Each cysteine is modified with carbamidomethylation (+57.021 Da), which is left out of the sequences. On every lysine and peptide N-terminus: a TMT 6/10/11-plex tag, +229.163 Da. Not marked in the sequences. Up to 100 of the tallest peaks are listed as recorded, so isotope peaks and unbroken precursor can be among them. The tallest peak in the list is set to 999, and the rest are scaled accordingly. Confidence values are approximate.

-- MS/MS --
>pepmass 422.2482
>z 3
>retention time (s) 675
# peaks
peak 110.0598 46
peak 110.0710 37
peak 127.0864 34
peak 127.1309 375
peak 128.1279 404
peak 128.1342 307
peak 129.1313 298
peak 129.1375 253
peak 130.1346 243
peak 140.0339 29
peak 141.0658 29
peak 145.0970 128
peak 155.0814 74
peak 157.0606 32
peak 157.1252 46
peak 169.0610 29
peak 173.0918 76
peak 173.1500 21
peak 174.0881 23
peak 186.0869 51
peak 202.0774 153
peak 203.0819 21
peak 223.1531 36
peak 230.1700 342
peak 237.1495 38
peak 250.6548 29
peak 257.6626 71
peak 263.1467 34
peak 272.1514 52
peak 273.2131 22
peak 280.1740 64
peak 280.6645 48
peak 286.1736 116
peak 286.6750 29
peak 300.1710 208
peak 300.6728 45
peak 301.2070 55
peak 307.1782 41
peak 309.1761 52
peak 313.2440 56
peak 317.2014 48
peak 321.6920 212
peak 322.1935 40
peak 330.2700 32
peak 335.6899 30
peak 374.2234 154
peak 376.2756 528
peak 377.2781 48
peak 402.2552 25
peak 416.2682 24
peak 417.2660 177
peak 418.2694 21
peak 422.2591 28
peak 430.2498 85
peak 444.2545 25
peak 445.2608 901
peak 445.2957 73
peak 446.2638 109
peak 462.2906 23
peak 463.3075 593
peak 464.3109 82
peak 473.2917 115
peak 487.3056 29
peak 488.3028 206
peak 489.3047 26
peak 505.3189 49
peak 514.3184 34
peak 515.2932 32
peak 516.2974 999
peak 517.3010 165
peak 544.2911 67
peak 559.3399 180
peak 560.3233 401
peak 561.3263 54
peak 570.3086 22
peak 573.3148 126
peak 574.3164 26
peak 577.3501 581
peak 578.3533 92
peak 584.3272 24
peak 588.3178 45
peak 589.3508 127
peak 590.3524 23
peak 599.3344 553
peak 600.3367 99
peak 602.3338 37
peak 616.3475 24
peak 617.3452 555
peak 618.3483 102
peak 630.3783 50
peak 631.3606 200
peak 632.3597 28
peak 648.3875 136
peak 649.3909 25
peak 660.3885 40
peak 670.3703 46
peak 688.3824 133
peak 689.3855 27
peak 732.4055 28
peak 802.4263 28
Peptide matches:
* SGAATANSK (high, 99%)
Modifications: only the fixed ones
Elemental formula: C47[13C]8H95N13[15N]2O18
Precursor mass error: +3.1 ppm
Intensity explained: 81%
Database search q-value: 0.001
Protein: Ferric siderophore ABC transporter substrate-binding protein (EU348_18870, A0A411DS07)
Neutral mass: 1263.723 Da
Matched peaks: 376.2756 is y1; 463.3075 is y2; 577.3501 is y3; 648.3875 is y4; 317.2014 is b1; 374.2234 is b2; 445.2608 is b3; 516.2974 is b4; 617.3452 is b5; 688.3824 is b6; 802.4263 is b7; 445.2957 is y2-H2O; 223.1531 is y2-H2O++; 559.3399 is y3-H2O; 560.3233 is y3-NH3; 280.1740 is y3-H2O++; 280.6645 is y3-NH3++; 630.3783 is y4-H2O; 631.3606 is y4-NH3; 732.4055 is y5-NH3; 599.3344 is b5-H2O; 670.3703 is b6-H2O; 417.2660 is a3; 488.3028 is a4; 589.3508 is a5; 660.3885 is a6; 145.0970 is internal AT-CO; 155.0814 is internal AT-H2O; 173.0918 is internal AT; 186.0869 is internal AN; 230.1700 is cleaved tag; 127.1309 is reporter ion; 128.1279 is reporter ion; 128.1342 is reporter ion; 129.1313 is reporter ion; 129.1375 is reporter ion; 130.1346 is reporter ion; 377.2781 is y1 isotope; 418.2694 is a3 isotope; 446.2638 is b3 isotope; 464.3109 is y2 isotope; 489.3047 is a4 isotope; 517.3010 is b4 isotope; 561.3263 is y3-NH3 isotope; 578.3533 is y3 isotope; 590.3524 is a5 isotope; 600.3367 is b5-H2O isotope; 618.3483 is b5 isotope; 632.3597 is y4-NH3 isotope; 649.3909 is y4 isotope; 689.3855 is b6 isotope

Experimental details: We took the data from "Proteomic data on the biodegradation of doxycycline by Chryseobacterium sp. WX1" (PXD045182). Sample organism: Chryseobacterium sp. P567. Experimental condition: strain: WX1; material: cells; time: 24 h; medium: doxycycline degradation medium. Protease used: trypsin. Fragment spectra were generated by HCD and measured on Orbitrap Exploris 480.